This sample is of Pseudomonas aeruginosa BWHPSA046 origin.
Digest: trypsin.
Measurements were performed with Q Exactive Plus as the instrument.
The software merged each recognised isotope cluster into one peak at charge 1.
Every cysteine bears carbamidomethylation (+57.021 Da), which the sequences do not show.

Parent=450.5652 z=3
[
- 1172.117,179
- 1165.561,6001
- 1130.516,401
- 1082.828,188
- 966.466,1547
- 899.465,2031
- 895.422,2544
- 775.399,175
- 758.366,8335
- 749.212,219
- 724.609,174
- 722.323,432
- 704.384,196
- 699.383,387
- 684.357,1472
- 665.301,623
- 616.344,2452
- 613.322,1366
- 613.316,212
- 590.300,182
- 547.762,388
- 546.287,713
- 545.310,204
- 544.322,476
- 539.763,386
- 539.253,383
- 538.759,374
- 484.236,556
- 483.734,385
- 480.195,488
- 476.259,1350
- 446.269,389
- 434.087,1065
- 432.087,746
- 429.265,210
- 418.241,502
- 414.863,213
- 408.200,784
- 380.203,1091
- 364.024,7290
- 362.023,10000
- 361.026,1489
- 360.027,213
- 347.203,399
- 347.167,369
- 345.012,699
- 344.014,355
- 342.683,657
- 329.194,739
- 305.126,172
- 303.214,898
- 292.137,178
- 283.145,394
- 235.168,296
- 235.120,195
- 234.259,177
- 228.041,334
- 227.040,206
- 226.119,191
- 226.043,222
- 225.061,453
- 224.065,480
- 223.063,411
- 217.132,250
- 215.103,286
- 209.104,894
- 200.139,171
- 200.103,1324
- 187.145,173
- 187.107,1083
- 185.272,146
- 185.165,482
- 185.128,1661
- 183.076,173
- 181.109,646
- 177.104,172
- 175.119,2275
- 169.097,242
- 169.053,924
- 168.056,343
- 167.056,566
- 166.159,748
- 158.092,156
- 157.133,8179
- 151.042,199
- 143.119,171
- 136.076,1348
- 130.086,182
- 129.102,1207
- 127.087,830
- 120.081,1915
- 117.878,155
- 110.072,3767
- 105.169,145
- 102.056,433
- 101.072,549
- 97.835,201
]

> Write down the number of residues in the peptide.
Length: 12 residues.

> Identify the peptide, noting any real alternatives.
AIAQAHPDELER (confidence 99%)

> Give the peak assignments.
101.072,imm. Q
102.056,imm. E
110.072,imm. H
157.133,a2
158.092,y1-NH3
175.119,y1
185.128,b2
408.200,int(AQAH)
483.734,y8^2
538.759,y9-H2O^2
539.253,y9-NH3^2
546.287,y4
547.762,y9^2
758.366,y6
895.422,y7
966.466,y8
1165.561,y10

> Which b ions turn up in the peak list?
b2.